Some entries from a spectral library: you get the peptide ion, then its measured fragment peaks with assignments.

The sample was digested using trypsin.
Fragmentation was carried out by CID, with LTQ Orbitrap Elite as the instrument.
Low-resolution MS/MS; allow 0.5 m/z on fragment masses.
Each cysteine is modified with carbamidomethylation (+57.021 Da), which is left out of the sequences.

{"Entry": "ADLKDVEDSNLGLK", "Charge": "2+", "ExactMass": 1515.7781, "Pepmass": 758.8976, "m_z": [317.16, 410.16, 430.35, 525.30, 543.24, 544.30, 600.56, 609.47, 610.45, 614.47, 631.36, 632.37, 642.44, 643.40, 656.70, 657.48, 666.03, 666.94, 700.36, 719.22, 723.16, 724.06, 724.83, 729.40, 771.37, 857.54, 875.42, 876.46, 877.46, 886.38, 887.46, 974.54, 975.51, 976.59, 1071.49, 1089.55, 1090.55, 1091.57, 1217.71, 1370.73], "intensity": [5.2, 2.7, 3.1, 4.0, 6.3, 5.0, 3.1, 25.5, 6.3, 4.5, 18.9, 6.9, 8.6, 3.3, 3.5, 2.8, 100.0, 20.8, 3.9, 3.2, 2.7, 4.8, 3.2, 2.9, 2.9, 3.0, 24.1, 12.1, 4.2, 7.1, 4.5, 20.3, 10.1, 4.0, 3.0, 45.5, 26.8, 8.8, 2.8, 2.8], "ann": ["y3", "b4-H2O", "y4", "b5-H2O", "b5", "", "", "y11++", "", "", "y6", "y6 13C", "b6", "b6 13C", "", "", "y12++", "", "", "", "", "", "", "y7-NH3", "b7", "y8-H2O", "y8", "y8 13C", "", "b8", "b8 13C", "y9", "y9 13C", "", "y10-H2O", "y10", "y10 13C", "", "y11", "b13"]}
ID confidence: 0.99